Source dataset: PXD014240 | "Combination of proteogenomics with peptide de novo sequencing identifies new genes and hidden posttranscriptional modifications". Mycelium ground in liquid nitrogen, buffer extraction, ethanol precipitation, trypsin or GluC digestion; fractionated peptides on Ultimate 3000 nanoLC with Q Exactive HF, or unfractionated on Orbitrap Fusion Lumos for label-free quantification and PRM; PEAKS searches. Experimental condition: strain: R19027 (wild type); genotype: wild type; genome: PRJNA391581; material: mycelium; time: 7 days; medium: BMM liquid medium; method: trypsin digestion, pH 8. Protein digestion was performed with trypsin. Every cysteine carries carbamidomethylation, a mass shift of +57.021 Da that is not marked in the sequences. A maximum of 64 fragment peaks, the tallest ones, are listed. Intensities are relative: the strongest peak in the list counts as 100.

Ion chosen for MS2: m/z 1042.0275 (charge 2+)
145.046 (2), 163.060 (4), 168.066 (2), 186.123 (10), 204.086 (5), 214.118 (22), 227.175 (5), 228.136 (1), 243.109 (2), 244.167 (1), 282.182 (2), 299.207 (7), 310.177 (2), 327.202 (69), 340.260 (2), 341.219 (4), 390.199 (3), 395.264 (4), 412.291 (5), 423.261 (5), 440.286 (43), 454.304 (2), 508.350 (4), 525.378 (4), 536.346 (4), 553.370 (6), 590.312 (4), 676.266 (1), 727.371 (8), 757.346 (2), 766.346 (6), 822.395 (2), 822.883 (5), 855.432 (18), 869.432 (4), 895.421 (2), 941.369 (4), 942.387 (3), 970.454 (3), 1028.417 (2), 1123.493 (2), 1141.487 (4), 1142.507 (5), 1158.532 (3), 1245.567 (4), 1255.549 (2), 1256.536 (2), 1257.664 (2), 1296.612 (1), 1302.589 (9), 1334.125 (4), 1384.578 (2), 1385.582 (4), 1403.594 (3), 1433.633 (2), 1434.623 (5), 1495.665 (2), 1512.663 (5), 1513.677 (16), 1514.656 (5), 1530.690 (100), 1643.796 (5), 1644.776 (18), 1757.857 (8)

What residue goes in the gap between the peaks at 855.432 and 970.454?
Delta = 115.022; match: aspartate (D) (residue mass 115.027).

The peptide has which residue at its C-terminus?
K, lysine.

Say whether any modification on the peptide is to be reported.
No, there is none to report.

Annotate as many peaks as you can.
- 390.199: y3
- 590.312: y5
- 727.371: y6
- 855.432: y8
- 970.454: y9
- 1158.532: y11
- 1245.567: y12
- 1302.589: y13
- 1433.633: y14
- 1530.690: y15
- 822.395: y16++
- 214.118: b2
- 327.202: b3
- 440.286: b4
- 553.370: b5
- 1512.663: y15-H2O
- 310.177: b3-NH3
- 423.261: b4-NH3
- 536.346: b5-NH3
- 186.123: a2
- 299.207: a3
- 412.291: a4
- 525.378: a5
- 227.175: internal-LL
- 228.136: internal-IN
- 340.260: internal-LLL

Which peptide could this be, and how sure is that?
{"NVLLLPMGSSTDGAHSINEK": 0.99}

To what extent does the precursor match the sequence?
Computed m/z 1042.0281, giving -0.5 ppm error.

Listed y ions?
y3, y5, y6, y8, y9, y11, y12, y13, y14, y15 and y16.

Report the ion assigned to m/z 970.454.
It is y9 at m/z 970.454: the last 9 residues (DGAHSINEK), charge 1+.

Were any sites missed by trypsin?
Zero.